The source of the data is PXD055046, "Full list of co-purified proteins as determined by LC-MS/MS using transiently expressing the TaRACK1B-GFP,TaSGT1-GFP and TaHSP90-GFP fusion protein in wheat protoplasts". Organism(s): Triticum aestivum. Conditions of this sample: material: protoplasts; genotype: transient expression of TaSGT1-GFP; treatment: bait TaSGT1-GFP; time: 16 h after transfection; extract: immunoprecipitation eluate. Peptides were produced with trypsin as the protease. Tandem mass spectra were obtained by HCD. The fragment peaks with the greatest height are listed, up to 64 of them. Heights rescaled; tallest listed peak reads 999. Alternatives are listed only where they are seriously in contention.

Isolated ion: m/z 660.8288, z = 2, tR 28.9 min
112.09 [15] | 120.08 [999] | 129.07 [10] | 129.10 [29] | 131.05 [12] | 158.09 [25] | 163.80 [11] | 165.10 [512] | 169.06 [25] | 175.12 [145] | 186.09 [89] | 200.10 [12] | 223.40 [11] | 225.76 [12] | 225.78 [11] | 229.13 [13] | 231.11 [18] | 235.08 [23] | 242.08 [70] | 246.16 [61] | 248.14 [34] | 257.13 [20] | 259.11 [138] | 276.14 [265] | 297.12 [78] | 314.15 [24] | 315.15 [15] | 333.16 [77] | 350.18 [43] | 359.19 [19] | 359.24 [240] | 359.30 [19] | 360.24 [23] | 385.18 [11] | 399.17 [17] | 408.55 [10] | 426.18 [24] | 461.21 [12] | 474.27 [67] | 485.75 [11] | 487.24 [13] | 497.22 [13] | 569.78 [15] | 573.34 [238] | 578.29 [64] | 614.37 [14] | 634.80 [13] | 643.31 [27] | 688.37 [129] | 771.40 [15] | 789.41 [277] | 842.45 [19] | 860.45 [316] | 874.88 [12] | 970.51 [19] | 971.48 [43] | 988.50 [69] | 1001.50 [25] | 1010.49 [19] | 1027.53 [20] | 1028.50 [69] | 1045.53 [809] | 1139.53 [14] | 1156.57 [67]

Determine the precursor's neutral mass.
Computed: 1319.643 Da. Method: (m/z − 1.00728) × 2.

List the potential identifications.
FQGQATDVDIAR
ID confidence: 0.99

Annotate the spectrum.
112.09 (Imm-R-NH3); 120.08 (Imm-F); 158.09 (y1-NH3); 175.12 (y1); 186.09 (int(QG)); 200.10 (int(QA)); 229.13 (y2-NH3); 246.16 (y2); 248.14 (a2); 257.13 (int(GQA)); 259.11 (b2-NH3); 276.14 (b2); 314.15 (int(QGQ)); 315.15 (b3-H2O); 333.16 (b3); 359.24 (y3); 385.18 (int(QGQA)); 461.21 (b4); 474.27 (y4); 485.75 (y9-H2O²⁺); 573.34 (y5); 578.29 (y11-H2O²⁺); 688.37 (y6); 771.40 (y7-H2O); 789.41 (y7); 842.45 (y8-H2O); 860.45 (y8); 970.51 (y9-H2O); 971.48 (y9-NH3); 988.50 (y9); 1027.53 (y10-H2O); 1028.50 (y10-NH3); 1045.53 (y10); 1156.57 (y11-NH3)

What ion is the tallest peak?
It is Imm-F at m/z 120.08: the immonium ion of phenylalanine.

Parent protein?
ATP-dependent Clp protease proteolytic subunit (CFC21_047027, A0A9R1FW15), residues 204 to 215; the same sequence is also encoded elsewhere (other genes: 3).

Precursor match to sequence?
The computed m/z is 660.8308; the error is therefore -3.0 ppm.

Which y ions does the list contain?
y1, y2, y3, y4, y5, y6, y7, y8, y9 and y10.